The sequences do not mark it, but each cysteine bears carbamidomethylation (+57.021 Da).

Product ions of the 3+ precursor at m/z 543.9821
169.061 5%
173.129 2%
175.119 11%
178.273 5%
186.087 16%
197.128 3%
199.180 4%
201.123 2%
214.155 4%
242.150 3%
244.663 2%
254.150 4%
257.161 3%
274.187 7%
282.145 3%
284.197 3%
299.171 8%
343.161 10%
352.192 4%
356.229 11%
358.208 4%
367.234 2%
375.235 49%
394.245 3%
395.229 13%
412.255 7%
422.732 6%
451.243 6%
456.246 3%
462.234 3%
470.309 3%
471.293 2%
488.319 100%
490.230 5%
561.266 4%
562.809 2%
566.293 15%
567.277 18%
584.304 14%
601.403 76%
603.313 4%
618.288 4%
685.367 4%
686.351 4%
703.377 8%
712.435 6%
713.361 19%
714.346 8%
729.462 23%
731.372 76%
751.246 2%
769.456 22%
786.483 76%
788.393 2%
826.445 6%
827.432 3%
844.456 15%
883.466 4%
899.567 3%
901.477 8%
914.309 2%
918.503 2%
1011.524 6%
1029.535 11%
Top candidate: QIK(ac)GDFLGQLITVR [high, 85%]
Modifications: acetylation on K3; Chemical formula: C74H124N20O21; Precursor mass error: -0.3 ppm; Matched intensity: 92%; Bond coverage: 11 of 13; From protein: DNA replication licensing factor MCM7 (MCM7, P38132); Species: Saccharomyces cerevisiae; Observed mass: 1628.924 Da; Residues the ladder does not order: Q1-I2, G4-D5
Peaks accounted for: 175.119 y(1); 274.187 y(2); 375.235 y(3); 488.319 y(4); 244.663 y(4)(2+); 601.403 y(5); 729.462 y(6); 786.483 y(7); 899.567 y(8); 242.150 b(2); 412.255 b(3); 584.304 b(5); 731.372 b(6); 844.456 b(7); 422.732 b(7)(2+); 901.477 b(8); 451.243 b(8)(2+); 1029.535 b(9); 257.161 y(2)-NH3; 358.208 y(3)-NH3; 470.309 y(4)-H2O; 471.293 y(4)-NH3; 712.435 y(6)-NH3; 356.229 y(6)-H2O(2+); 769.456 y(7)-NH3; 394.245 b(3)-H2O; 395.229 b(3)-NH3; 566.293 b(5)-H2O; 567.277 b(5)-NH3; 713.361 b(6)-H2O; 714.346 b(6)-NH3; 826.445 b(7)-H2O; 827.432 b(7)-NH3; 883.466 b(8)-H2O; 1011.524 b(9)-H2O; 562.809 b(10)-H2O(2+); 214.155 a(2); 703.377 a(6); 173.129 int. TV-CO; 186.087 int. GQ; 201.123 int. TV; 284.197 int. IK(ac); 299.171 int. LGQ; 343.161 int. K(ac)GD; 456.246 int. IK(ac)GD; 490.230 int. K(ac)GDF

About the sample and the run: Sampled organism(s): Saccharomyces cerevisiae. Conditions of this sample: run type: fraction series; material: purified MCM2-7 double hexamer-Sld3/Sld7 protein complex; treatment: BS3 crosslinking; dose: 5 mM BS3; extract: tryptic peptides, size exclusion enriched crosslinked peptides; fraction: SEC fraction 9. Protease: trypsin. Instrument | Orbitrap Fusion Lumos.